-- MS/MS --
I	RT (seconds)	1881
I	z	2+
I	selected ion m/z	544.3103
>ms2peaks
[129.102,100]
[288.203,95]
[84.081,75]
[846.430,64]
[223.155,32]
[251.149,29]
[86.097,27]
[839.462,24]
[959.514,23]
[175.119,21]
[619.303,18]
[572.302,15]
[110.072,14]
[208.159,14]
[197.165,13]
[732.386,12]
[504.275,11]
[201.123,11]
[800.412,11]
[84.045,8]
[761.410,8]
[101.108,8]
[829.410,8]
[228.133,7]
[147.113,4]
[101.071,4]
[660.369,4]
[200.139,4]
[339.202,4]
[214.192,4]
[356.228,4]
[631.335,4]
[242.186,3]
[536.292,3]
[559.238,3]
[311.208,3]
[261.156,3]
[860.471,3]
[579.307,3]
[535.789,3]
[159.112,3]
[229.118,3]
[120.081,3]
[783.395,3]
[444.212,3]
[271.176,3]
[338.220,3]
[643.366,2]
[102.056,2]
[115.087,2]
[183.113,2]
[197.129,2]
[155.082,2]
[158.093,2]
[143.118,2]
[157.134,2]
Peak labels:
84.081	imm(K-NH3)
86.097	imm(L/I)
101.108	a(1)
158.093	y(1)-NH3
175.119	y(1)
200.139	int(IN-CO)
201.123	int(ID-CO)
214.192	a(2)
228.133	int(IN)
229.118	int(ID)
242.186	b(2)
271.176	y(2)-NH3
288.203	y(2)
338.220	b(3)-H2O
339.202	b(3)-NH3
356.228	b(3)
504.275	y(4)
535.789	precursor-NH3++
536.292	precursor-NH3++ isotope
619.303	y(5)
732.386	y(6)
800.412	b(7)
829.410	y(7)-NH3
846.430	y(7)
959.514	y(8)
Top hit: KINIDTDLR, probability 99%
PTMs: none
Calculated monoisotopic mass: 1086.6033 Da
Mass error: +2.5 ppm
Residues the ladder does not order: T6-D7

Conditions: The origin of the sample is Burkholderia sp. H5.7(2011). Sample details: strain: SRS-46; genome: SAMN08567954; material: cells; treatment: uranyl nitrate; dose: 1000 µM uranium; time: 1 day; medium: 4 M medium with 0.04% yeast extract. Digestion enzyme: trypsin. The measurements were made on Q Exactive.